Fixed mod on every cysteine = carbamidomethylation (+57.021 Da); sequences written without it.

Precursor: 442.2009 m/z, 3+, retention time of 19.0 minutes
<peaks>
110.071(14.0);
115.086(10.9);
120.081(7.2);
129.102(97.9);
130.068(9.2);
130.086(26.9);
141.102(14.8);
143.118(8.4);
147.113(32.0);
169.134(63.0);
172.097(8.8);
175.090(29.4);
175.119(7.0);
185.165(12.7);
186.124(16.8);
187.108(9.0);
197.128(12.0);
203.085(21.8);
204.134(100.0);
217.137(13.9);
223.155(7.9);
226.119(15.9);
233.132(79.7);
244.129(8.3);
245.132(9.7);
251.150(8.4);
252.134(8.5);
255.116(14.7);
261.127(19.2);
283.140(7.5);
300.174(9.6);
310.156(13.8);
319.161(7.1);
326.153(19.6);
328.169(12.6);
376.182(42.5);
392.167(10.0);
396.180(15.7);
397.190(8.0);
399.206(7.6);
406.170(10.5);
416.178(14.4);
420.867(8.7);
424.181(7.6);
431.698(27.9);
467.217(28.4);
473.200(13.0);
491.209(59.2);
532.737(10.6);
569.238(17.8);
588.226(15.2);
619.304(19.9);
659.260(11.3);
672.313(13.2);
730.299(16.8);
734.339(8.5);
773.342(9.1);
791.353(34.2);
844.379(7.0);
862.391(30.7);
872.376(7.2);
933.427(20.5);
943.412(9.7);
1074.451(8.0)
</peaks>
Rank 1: M[Oxidation]LMAAGDKDGDGK (prob. 0.98)
Modified residues: oxidation on M1 | Elemental formula: C52H89N15O21S2 | Monoisotopic mass: 1323.5799 Da | Explained intensity: 69% | Protein: Parvalbumin alpha (PVALB, P20472) | Stretches of unproven order: M1-L2, G6-D7
What each peak is: {"129.10": "y1-H2O", "130.09": "y1-NH3", "147.11": "y1", "175.09": "internal-MA-CO", "186.12": "y2-H2O", "187.11": "y2-NH3", "197.13": "b2-CH4SO", "203.09": "internal-MA", "204.13": "y2", "217.14": "internal-LM-CO", "233.13": "a2", "244.13": "internal-DK", "245.13": "internal-LM", "261.13": "b2", "310.16": "y6++", "319.16": "y3", "328.17": "b3-CH4SO", "376.18": "y4", "392.17": "b3", "396.18": "y8++", "399.21": "b4-CH4SO", "416.18": "internal-GDKD", "420.87": "precursor-CH4SO+++", "431.70": "y9++", "467.22": "y10++", "473.20": "y5-H2O", "491.21": "y5", "532.74": "y11++", "619.30": "y6", "773.34": "y8-H2O", "791.35": "y8", "844.38": "y9-H2O", "862.39": "y9", "933.43": "y10"}

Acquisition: This one is from Homo sapiens. Sample details: clinical group: histologically normal; time: adult; material: retina; extract: basic reversed-phase peptide fractionation; method: basic reversed-phase fractionation, LTQ Orbitrap Elite; fraction: 03. Protein digestion was performed with trypsin. Fragmented using HCD.